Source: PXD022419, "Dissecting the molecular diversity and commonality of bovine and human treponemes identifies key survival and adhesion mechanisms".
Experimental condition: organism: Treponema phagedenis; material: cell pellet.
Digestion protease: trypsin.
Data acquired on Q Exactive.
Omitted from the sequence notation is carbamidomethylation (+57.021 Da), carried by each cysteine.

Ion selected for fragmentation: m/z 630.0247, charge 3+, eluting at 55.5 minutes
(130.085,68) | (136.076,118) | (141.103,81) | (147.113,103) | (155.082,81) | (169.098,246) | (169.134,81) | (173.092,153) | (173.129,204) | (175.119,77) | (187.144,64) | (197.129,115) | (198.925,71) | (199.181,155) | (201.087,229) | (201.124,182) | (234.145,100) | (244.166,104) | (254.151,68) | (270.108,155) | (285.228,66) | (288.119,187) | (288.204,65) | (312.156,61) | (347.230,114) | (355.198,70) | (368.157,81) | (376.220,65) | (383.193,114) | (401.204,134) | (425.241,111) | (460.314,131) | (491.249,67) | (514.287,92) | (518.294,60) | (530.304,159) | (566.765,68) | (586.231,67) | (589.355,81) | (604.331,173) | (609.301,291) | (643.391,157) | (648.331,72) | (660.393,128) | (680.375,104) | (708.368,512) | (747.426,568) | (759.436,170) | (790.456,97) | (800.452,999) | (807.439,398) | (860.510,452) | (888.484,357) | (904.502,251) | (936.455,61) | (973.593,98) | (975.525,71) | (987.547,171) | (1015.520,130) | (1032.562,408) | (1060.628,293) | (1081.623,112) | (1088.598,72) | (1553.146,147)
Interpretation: THELGAVVPAIPVIDTQK [confident]
PTMs: none
Molecular formula: C85H142N22O26
Calculated mass: 1887.0466 Da
Share of listed intensity explained: 30%
Bond coverage: 10 of 17
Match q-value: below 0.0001
Protein: 2-C-methyl-D-erythritol 4-phosphate cytidylyltransferase (FUT82_12315, A0A0B7GS23)
Protein positions: 135-152
Peak assignments:
800.452,y7
708.368,b7
807.439,b8
609.301,b6
604.331,y5
1081.623,y10
425.241,int. PVID
680.375,a7
147.113,y1
368.157,b3
975.525,b10
130.085,y1-NH3
491.249,y4
376.220,y3
Looks chimeric with: AESLLSAEILSK, charge 2, m/z 630.86; its peaks: b2 201.087, y2 234.145, b3 288.119, y3 347.230, b4 401.204, y4 460.314, b5 514.287, y5 589.355, y6 660.393, y7 747.426, y8 860.510, y9 973.593, y10 1060.628